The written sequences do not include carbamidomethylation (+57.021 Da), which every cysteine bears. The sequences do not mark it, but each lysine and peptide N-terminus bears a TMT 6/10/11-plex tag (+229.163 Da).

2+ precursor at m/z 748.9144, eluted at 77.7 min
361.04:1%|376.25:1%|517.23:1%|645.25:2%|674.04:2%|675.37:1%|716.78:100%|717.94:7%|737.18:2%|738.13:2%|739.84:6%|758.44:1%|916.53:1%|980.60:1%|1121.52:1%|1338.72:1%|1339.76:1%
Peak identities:
376.25 y1 +K
517.23 b3 +MGV
645.25 b4 +Q
758.44 b5 +L
1121.52 b8 +SM(+15.99)E
739.84 parent-H2O 2+
Top hit: MGVQLSM(+15.99)EK
Est. probability: 0.90
Calculated monoisotopic mass: 1495.8144 Da
Mass error: -0.1 ppm
Explained intensity: 10%
Bonds covered: 4 of 8
Taxon: Paratrimastix pyriformis
Precursor neutral mass: 1495.814 Da
Order not fixed by the main ion series: M1-V3, S6-E8

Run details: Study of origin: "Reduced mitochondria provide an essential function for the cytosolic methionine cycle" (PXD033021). The specimen is from Paratrimastix pyriformis. Conditions of this sample: material: cells; tmt channels: differential centrifugation subcellular fractions (LOPIT). Digestion protease: trypsin. The peptide ions were fragmented by CID; the mass spectrometer was Orbitrap Fusion. MS2 resolution: low (0.5 m/z tolerance).